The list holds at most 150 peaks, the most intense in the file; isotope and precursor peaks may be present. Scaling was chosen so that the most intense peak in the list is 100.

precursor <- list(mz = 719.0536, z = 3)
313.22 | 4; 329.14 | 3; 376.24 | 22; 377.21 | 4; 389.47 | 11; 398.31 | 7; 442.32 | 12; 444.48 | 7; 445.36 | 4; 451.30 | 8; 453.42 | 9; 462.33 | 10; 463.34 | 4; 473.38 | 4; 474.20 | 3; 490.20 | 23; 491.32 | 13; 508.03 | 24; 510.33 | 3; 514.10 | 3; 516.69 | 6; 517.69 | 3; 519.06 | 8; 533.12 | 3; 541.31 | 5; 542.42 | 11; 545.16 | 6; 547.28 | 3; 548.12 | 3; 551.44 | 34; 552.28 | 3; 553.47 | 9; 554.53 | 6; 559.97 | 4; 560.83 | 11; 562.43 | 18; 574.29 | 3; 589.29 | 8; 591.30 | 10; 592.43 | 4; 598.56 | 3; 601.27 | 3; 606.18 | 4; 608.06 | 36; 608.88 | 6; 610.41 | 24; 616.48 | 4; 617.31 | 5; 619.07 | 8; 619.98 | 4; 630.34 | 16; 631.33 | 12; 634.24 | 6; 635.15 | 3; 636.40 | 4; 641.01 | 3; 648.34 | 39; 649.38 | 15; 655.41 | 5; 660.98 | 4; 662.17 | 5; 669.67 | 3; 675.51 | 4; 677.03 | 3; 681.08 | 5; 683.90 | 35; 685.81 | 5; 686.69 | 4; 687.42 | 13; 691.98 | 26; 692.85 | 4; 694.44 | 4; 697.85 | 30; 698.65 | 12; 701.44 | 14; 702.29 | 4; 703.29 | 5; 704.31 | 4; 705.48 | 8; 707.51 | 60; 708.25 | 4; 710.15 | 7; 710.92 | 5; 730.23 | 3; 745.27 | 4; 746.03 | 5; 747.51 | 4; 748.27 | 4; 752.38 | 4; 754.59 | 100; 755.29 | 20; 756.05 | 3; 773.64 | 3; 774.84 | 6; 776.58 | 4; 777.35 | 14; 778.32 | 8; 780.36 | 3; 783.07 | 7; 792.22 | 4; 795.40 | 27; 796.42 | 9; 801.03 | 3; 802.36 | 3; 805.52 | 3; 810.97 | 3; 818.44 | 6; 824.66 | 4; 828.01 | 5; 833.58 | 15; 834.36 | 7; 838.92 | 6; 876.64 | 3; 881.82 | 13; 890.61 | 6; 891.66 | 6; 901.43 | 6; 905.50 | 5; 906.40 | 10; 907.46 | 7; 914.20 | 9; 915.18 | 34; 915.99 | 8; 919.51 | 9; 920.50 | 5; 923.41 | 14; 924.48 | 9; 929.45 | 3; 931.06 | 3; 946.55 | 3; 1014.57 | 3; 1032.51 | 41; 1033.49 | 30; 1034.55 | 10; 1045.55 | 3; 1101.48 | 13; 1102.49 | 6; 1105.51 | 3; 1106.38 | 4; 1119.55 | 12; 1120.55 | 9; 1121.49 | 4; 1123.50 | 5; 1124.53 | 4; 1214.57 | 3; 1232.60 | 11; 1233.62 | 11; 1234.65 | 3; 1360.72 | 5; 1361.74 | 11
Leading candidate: (tmt)-PFDQTTISLQM(ox)GTNK(tmt)
Conf.: high
Alternative assignments: -
PTMs: a TMT 6/10/11-plex tag on the N-terminus, oxidation on M11 and a TMT 6/10/11-plex tag on K15; Elemental formula: C88[13C]8H157N21[15N]2O30S; Mass error: -0.3 ppm; Order not shown by the fragments: F2-D3, Q4-T5
Labelled peaks: [(754.59, "b11(2+)"), (1032.51, "b7"), (648.34, "y4"), (608.06, "b9-H2O(2+)"), (551.44, "b8-H2O(2+)"), (915.18, "y14(2+)"), (1033.49, "b7 isotope"), (795.40, "y5"), (490.20, "y2"), (376.24, "y1"), (562.43, "y8(2+)"), (630.34, "y4-H2O"), (833.58, "b13(2+)"), (649.38, "y4 isotope"), (923.41, "y6"), (777.35, "y5-H2O"), (1119.55, "b8"), (1232.60, "b9"), (591.30, "y3"), (462.33, "y6(2+)"), (924.48, "y6 isotope"), (1120.55, "b8 isotope"), (919.51, "b6"), (796.42, "y5 isotope"), (519.06, "y7(2+)"), (589.29, "b3"), (818.44, "b5"), (901.43, "b6-H2O"), (1360.72, "b10"), (920.50, "b6 isotope"), (1123.50, "y8"), (592.43, "y3 isotope"), (377.21, "y1 isotope"), (1124.53, "y8 isotope")]

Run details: The biological material was derived from Mus musculus. The proteins had been digested by trypsin. These are CID spectra acquired on Orbitrap Fusion Lumos. The fragment scans are low resolution (about ±0.5 m/z).